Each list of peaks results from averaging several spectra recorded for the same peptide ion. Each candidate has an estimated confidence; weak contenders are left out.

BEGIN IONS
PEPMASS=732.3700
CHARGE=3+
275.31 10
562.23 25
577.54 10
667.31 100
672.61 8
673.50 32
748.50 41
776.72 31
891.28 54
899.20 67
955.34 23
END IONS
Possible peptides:
#1 STIILSHS[Phospho]GKEDVSVSAEKK (confidence 0.50)
#2 STIILS[Phospho]HSGKEDVSVSAEKK (confidence 0.15)
#3 STIILSHSGKEDVS[Phospho]VSAEKK (confidence 0.15)
Ion assignments for the first candidate:
275.31 y2
562.23 y5
748.50 y7
891.28 y16++
673.50 y13-H3PO4++
955.34 y18-H3PO4++

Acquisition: The biological source of the sample is Plasmodium falciparum. Method used for fragmentation: CID. MS2 resolution: low (0.5 m/z tolerance).